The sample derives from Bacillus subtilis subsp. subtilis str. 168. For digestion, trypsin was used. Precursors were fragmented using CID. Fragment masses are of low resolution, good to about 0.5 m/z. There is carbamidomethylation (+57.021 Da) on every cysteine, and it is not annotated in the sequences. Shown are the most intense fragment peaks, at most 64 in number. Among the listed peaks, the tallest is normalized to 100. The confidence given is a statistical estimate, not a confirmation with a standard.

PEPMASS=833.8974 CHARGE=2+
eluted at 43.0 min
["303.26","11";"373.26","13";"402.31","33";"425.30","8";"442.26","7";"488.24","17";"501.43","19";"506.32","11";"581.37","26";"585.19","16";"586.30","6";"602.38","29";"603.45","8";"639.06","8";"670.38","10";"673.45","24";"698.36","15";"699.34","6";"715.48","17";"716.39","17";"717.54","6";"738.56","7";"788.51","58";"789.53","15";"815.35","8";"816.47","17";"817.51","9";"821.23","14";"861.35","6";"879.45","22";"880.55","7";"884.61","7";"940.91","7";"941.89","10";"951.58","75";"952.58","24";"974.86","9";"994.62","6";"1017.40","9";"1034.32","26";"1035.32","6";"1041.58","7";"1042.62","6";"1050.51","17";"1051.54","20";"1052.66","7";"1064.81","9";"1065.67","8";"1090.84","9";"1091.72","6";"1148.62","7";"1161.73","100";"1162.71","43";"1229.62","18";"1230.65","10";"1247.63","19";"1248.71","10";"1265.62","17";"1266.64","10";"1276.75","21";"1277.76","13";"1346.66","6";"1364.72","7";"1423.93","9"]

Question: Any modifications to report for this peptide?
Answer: No, nothing to report.

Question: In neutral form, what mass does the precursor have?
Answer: The calculation (m/z − 1.00728) × 2 returns 1665.780 Da.

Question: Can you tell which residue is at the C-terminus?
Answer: Arginine [R].

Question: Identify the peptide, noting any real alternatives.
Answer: ENFDPIYDATVVQR
ID confidence: high, 90%

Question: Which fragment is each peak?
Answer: y2 at 303.26, b3-H2O at 373.26, y3 at 402.31, b4-H2O at 488.24, y4 at 501.43, b4 at 506.32, y10++ at 581.37, y5 at 602.38, y11++ at 639.06, y6 at 673.45, b6-H2O at 698.36, b6 at 716.39, b6 isotope at 717.54, y7 at 788.51, y7 isotope at 789.53, b7-H2O at 861.35, b7 at 879.45, b7 isotope at 880.55, y8 at 951.58, y8 isotope at 952.58, b8 at 994.62, b10-H2O at 1148.62, y10 at 1161.73, y10 isotope at 1162.71, b11-H2O at 1247.63, b11-H2O isotope at 1248.71, b11 at 1265.62, b11 isotope at 1266.64, y11 at 1276.75, y11 isotope at 1277.76, b12-H2O at 1346.66, b12 at 1364.72, y12 at 1423.93

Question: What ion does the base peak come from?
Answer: Peak m/z 1161.73 -> y10: the last 10 residues (PIYDATVVQR), charge 1+.

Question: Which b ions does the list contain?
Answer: b4, b6, b7, b8, b11 and b12.